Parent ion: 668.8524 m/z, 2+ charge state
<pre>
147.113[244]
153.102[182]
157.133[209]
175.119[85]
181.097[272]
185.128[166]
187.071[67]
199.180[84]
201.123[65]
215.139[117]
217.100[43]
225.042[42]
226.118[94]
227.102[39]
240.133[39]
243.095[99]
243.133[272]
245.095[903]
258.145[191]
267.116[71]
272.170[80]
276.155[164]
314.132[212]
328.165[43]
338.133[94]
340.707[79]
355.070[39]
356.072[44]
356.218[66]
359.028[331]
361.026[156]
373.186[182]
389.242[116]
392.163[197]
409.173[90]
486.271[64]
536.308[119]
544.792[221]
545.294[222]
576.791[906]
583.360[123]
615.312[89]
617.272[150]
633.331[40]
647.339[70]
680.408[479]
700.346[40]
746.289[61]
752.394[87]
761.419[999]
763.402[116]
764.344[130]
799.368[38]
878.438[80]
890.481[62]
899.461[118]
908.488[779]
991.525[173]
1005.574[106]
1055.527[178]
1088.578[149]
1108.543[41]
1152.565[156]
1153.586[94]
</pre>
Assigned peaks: y6 at 761.419, y9(2+) at 576.791, y7 at 908.488, y1 at 147.113, y9-CH4SO(2+) M+1 at 545.294, y9-CH4SO(2+) at 544.792, a2 at 157.133, internal PM[Oxidation]F at 392.163, y2-H2O at 258.145, internal FPQ at 373.186, y8 at 1055.527, y8-CH4SO at 991.525, b2 at 185.128, y2 at 276.155, y9 at 1152.565, internal PM[Oxidation]FPQ at 617.272, y9-CH4SO at 1088.578, internal PM[Oxidation]FPQF at 764.344, y4 at 536.308, y3 at 389.242, internal PQFLE at 615.312, y5-NH3 at 647.339, internal PQFL at 486.271, y7-H2O at 890.481
Likeliest peptide: LAPM[Oxidation]FPQFLEK
Assignment confidence: near certain, 99%
Modifications: oxidation on M4
Theoretical neutral mass: 1335.6897 Da
Share of listed intensity explained: 54%
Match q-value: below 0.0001
Source protein: Uroporphyrinogen decarboxylase (B9G79_02225, A0A1Z3N4R5)
Protein positions: 164-174
Precursor neutral mass: 1335.690 Da
Order taken from the database: L1-A2, P6-Q7

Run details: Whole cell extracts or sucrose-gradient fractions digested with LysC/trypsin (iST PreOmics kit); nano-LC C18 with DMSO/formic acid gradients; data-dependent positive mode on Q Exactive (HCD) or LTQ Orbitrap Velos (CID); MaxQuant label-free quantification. The sample: organism: Bdellovibrio bacteriovorus; material: cells; extract: whole cell extract; method: Q Exactive, HCD, 120 min gradient. Digestion enzyme: trypsin. Ions fragmented via HCD.